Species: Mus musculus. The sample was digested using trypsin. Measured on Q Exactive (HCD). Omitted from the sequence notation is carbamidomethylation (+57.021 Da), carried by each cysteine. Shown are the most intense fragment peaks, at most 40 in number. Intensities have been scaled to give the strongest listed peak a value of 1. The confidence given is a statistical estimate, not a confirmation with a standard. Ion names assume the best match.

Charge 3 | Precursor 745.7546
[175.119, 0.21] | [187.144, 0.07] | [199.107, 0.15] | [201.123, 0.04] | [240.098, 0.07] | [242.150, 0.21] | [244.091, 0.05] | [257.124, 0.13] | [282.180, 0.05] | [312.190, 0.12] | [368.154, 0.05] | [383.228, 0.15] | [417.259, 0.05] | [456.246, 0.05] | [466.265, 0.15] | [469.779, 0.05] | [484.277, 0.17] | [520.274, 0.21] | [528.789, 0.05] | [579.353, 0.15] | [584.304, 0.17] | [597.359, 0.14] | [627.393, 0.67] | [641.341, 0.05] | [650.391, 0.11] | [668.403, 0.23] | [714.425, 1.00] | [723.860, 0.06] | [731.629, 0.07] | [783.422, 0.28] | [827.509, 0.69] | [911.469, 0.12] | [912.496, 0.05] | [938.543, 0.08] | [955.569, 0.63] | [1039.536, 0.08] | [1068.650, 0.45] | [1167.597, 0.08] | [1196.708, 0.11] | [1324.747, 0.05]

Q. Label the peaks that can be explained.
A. 175.119 = y1 +R, 417.259 = y2 +K[+114.0429], 627.393 = y4 +PL, 714.425 = y5 +S, 827.509 = y6 +L, 955.569 = y7 +Q, 1068.650 = y8 +L, 1196.708 = y9 +Q, 199.107 = b2 +TP, 312.190 = b3 +L, 383.228 = b4 +A, 484.277 = b5 +T, 597.359 = b6 +I, 668.403 = b7 +A, 783.422 = b8 +D, 1039.536 = b10 +QQ, 1167.597 = b11 +Q, 938.543 = y7-NH3, 469.779 = y7-NH3++, 466.265 = b5-H2O, 579.353 = b6-H2O, 650.391 = b7-H2O, 201.123 = internal-LS, 242.150 = internal-QL, 244.091 = internal-DQ, 257.124 = internal-QQ, 282.180 = internal-PLA

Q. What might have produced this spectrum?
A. TPLATIADQQQLQLSPLK[+114.0429]R
Certainty: 98%

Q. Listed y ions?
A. y1, y2, y4, y5, y6, y7, y8 and y9.